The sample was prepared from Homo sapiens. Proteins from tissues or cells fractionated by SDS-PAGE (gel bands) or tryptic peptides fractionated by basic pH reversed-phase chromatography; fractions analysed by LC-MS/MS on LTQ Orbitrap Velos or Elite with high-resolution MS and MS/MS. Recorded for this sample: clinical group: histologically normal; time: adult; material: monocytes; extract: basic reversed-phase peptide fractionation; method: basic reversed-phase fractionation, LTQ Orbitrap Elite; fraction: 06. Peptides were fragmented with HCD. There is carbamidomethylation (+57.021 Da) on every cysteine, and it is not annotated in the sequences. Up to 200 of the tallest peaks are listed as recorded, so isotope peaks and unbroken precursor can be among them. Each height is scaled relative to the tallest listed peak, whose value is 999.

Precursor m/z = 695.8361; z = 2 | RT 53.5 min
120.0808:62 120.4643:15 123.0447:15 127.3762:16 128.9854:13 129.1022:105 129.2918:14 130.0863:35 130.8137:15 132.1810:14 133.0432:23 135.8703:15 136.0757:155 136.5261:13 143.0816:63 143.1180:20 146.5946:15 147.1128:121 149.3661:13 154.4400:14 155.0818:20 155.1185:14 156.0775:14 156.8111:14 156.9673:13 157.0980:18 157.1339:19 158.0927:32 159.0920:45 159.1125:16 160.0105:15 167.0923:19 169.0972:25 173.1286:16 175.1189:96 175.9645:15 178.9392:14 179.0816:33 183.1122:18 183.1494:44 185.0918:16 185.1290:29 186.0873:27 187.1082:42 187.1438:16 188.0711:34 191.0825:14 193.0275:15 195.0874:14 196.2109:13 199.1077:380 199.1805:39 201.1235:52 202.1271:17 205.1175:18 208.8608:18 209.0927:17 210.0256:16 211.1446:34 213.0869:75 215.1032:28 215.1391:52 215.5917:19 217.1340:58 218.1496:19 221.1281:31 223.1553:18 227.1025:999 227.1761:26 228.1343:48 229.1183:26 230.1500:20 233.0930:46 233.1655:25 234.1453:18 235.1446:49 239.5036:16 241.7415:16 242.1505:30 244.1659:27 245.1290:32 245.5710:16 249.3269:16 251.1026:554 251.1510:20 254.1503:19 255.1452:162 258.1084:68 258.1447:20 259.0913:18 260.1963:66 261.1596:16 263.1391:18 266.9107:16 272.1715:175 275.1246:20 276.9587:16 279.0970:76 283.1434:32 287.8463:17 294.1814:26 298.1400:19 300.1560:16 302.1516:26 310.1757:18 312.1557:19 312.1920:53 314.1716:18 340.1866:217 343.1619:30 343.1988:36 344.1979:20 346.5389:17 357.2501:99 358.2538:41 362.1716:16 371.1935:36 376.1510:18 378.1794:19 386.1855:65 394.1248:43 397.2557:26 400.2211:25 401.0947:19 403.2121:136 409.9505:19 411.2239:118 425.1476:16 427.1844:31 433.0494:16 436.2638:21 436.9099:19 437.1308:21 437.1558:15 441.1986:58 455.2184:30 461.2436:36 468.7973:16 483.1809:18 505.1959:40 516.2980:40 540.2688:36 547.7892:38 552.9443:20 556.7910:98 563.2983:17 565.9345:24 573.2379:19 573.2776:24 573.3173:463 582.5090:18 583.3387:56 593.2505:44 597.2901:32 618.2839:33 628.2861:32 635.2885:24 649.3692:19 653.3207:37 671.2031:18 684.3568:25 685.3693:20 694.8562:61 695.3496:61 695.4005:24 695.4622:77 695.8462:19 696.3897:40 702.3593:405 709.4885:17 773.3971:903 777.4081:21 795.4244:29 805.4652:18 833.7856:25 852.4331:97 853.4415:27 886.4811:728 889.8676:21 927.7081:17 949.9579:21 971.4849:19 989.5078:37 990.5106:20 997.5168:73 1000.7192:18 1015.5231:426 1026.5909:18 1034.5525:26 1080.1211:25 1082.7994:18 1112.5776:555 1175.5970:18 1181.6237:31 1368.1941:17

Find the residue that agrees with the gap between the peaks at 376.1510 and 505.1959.
A difference of 129.0449 is observed; it matches glutamate (E), residue mass 129.0426.

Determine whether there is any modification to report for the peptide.
No, none.

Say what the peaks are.
175.12 y1 +R; 272.17 y2 +P; 403.21 y3 +M; 516.30 y4 +I; 573.32 y5 +G; 702.36 y6 +E; 773.40 y7 +A; 886.48 y8 +I; 1015.52 y9 +E; 1112.58 y10 +P; 556.79 y10^2+; 279.10 b2 +DY; 376.15 b3 +P; 505.20 b4 +E; 158.09 y1-NH3; 255.15 y2-NH3; 386.19 y3-NH3; 997.52 y9-H2O; 547.79 y10-H2O^2+; 251.10 a2; 157.13 int IA-CO; 185.13 int IA; 199.11 int PE-CO; 209.09 int PE-H2O; 227.10 int PE; 258.11 int AEG; 300.16 int EGI; 302.15 int GIM; 314.17 int EIA; 340.19 int PEI; 371.19 int IAEG; 411.22 int PEIA; 540.27 int PEIAE; 597.29 int PEIAEG; 136.08 imm(Y)

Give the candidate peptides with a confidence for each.
DYPEIAEGIMPR (confidence 99%)

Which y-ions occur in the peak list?
y1, y2, y3, y4, y5, y6, y7, y8, y9 and y10.

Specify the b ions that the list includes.
b2, b3 and b4.